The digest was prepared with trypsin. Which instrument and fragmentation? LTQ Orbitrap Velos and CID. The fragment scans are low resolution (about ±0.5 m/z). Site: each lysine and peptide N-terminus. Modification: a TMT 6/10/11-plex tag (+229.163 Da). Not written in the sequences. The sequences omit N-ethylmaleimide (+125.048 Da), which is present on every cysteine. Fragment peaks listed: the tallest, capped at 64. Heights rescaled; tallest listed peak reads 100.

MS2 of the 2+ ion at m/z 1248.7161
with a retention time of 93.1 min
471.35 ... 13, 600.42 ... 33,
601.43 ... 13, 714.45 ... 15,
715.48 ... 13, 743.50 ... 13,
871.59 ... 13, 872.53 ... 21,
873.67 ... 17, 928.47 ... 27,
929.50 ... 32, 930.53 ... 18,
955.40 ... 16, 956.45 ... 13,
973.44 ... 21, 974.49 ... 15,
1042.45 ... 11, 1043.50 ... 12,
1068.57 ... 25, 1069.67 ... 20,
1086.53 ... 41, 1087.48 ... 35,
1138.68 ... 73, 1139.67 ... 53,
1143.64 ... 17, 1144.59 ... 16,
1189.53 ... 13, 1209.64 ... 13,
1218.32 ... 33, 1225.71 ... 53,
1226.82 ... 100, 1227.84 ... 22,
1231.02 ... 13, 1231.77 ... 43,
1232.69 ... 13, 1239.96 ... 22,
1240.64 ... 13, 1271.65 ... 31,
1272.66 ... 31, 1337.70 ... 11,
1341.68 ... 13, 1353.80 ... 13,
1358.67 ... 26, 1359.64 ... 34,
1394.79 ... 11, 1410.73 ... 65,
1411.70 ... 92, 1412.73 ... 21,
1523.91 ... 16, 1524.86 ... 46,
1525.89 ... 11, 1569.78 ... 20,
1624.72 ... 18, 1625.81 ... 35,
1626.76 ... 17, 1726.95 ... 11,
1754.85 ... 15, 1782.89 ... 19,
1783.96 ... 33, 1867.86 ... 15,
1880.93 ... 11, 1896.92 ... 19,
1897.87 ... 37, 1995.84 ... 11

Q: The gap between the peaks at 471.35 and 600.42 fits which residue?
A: Observed 129.07, residue mass 129.04, matched to glutamate (E).

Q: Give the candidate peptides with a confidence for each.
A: QLENGTTLGQSPLGQIQLTIR (probable, 90%)

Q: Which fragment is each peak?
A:
m/z 471.35: b2
m/z 600.42: b3
m/z 601.43: b3 iso1
m/z 714.45: b4
m/z 743.50: y6
m/z 871.59: y7
m/z 872.53: b6
m/z 928.47: y8
m/z 955.40: b7-H2O
m/z 973.44: b7
m/z 974.49: b7 iso1
m/z 1068.57: b8-H2O
m/z 1069.67: b8-H2O iso1
m/z 1086.53: b8
m/z 1087.48: b8 iso1
m/z 1138.68: y10
m/z 1139.67: y10 iso1
m/z 1143.64: b9
m/z 1225.71: y11
m/z 1239.96: prec-H2O(2+)
m/z 1240.64: prec-NH3(2+)
m/z 1271.65: b10
m/z 1272.66: b10 iso1
m/z 1341.68: b11-NH3
m/z 1353.80: y12
m/z 1358.67: b11
m/z 1410.73: y13
m/z 1523.91: y14
m/z 1625.81: b14
m/z 1626.76: b14 iso1
m/z 1782.89: y17
m/z 1896.92: y18

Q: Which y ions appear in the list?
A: y6, y7, y8, y10, y11, y12, y13, y14, y17 and y18.

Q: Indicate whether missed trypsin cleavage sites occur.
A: It has none.